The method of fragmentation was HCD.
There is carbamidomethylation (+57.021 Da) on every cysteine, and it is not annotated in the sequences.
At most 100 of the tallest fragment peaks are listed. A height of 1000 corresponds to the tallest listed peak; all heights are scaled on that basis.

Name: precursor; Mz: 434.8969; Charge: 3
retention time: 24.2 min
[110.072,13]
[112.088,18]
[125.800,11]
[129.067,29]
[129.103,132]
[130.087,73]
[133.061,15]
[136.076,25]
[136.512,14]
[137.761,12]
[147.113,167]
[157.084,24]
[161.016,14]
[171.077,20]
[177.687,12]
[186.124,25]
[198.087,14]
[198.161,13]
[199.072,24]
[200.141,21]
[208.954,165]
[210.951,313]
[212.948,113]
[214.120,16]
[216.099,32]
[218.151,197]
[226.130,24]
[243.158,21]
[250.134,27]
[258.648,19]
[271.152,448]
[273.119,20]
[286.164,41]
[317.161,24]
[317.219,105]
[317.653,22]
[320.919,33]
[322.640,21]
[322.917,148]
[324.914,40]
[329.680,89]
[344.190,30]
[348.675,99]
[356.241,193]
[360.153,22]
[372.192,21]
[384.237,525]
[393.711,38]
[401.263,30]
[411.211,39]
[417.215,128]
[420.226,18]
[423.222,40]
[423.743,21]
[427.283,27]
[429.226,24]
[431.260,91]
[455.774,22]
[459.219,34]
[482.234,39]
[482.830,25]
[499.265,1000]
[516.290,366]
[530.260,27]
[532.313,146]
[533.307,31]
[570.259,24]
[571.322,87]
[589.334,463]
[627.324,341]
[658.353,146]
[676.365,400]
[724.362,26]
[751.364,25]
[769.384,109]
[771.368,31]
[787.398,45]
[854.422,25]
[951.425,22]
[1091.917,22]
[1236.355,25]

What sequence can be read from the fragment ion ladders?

The neutral mass of the precursor (m/z 434.8969, 3+) is 1301.669 Da.

Start at 19.018 (water plus a proton) and follow the y series from the C-terminus:
y1 147.113: +128.095 = K
y2 218.151: +71.038 = A
y3 317.219: +99.068 = V
y4 431.260: +114.041 = N
y5 532.313: +101.053 = T
y6 589.334: +57.021 = G
y7 676.365: +87.031 = S
Mass difference, last y ion to MH+: 626.31 = an unresolved gap

b series from the N-terminal end, starting value H+ (1.007):
b2 271.152: +270.145 = a gap, perhaps N + R
b3 384.237: +113.085 = L/I
b4 499.265: +115.028 = D
b5 627.324: +128.059 = Q

Putting the steps together: [gap 270.145]LDQSGTNVAK. This is not a full sequence. Each L may be isoleucine.

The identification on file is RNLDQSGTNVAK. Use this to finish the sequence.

RN accounts for the 270.145 gap (calc. 270.144).
Its calculated mass is 1301.669 Da, and the precursor gives 1301.669.

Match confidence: 99%
Marked peaks: 112.088 (immonium R-NH3), 129.103 (y1-H2O), 130.087 (y1-NH3), 147.113 (y1), 186.124 (int(NV-CO)), 198.087 (int(QS-H2O)), 200.141 (y2-H2O), 214.120 (int(NV)), 216.099 (int(QS)), 218.151 (y2), 243.158 (a2), 250.134 (b4²⁺), 271.152 (b2), 273.119 (int(QSG)), 286.164 (y6-H2O²⁺), 317.219 (y3), 329.680 (y7-H2O²⁺), 348.675 (b6-H2O²⁺), 356.241 (a3), 360.153 (int(SGTN)), 372.192 (int(GTNV)), 384.237 (b3), 393.711 (y8-H2O²⁺), 429.226 (parent-NH3³⁺), 431.260 (y4), 482.234 (b4-NH3), 499.265 (b4), 532.313 (y5), 571.322 (y6-H2O), 589.334 (y6), 627.324 (b5), 658.353 (y7-H2O), 676.365 (y7), 787.398 (y8-NH3), 854.422 (b8-H2O)